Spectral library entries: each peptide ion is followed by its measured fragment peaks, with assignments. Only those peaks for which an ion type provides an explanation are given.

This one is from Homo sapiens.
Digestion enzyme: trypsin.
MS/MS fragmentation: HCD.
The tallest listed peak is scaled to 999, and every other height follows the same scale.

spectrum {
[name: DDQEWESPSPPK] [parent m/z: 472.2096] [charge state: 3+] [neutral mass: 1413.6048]
341.217 999 <y3>
263.155 320 <y5++>
612.334 301 <y6>
525.302 297 <y5>
102.055 274 <imm. E>
159.091 243 <imm. W>
244.165 229 <y2>
488.161 195 <b4>
428.250 194 <y4>
147.112 185 <y1>
231.060 179 <b2>
185.092 157 <internal SP>
157.097 153 <internal SP-CO>
359.120 152 <b3>
203.065 137 <a2>
129.101 101 <y1-H2O>
411.221 96 <y4-NH3>
258.107 91 <internal QE>
323.206 85 <y3-H2O>
167.081 84 <internal SP-H2O>
306.670 84 <y6++>
674.237 78 <b5>
130.086 50 <y1-NH3>
}
Conf.: high

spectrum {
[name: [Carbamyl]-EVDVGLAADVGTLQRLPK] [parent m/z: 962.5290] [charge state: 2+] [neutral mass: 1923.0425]
1438.836 999 <y14>
1268.730 968 <y12>
387.151 916 <b3>
173.056 869 <b1>
1197.693 702 <y11>
1011.629 654 <y9>
543.240 616 <b5>
912.561 581 <y8>
486.219 487 <b4>
272.124 408 <b2>
1126.655 384 <y10>
1381.812 239 <y13>
244.165 219 <y2>
1652.920 170 <y16>
371.192 153 <internal VDVG>
769.458 148 <y15++>
145.061 143 <a1>
656.326 128 <b6>
719.918 121 <y14++>
1537.910 115 <y15>
369.139 108 <b3-H2O>
513.349 105 <y4>
129.102 100 <y1-H2O>
634.868 99 <y12++>
1421.818 96 <y14-NH3>
754.495 95 <y6>
855.542 91 <y7>
641.406 90 <y5>
215.102 83 <internal VD>
458.224 77 <a4>
691.410 76 <y13++>
727.361 75 <b7>
147.112 73 <y1>
}
Conf.: high

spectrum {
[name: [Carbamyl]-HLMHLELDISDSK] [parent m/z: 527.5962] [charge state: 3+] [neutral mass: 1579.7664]
234.145 999 <y2>
129.102 511 <y1-H2O>
436.203 508 <y4>
382.190 363 <internal LMH>
664.313 356 <y6>
147.113 353 <y1>
294.156 338 <b2>
777.397 333 <y7>
201.123 316 <internal IS>
549.287 312 <y5>
153.077 306 <a1>
251.150 276 <internal HL>
906.440 248 <y8>
181.072 232 <b1>
229.118 221 <internal LD>
216.134 204 <y2-H2O>
243.134 181 <internal LE>
425.196 180 <b3>
130.086 180 <y1-NH3>
562.255 173 <b4>
223.155 167 <internal HL-CO>
349.171 150 <y3>
281.631 140 <b4++>
269.106 128 <internal MH>
}
Conf.: high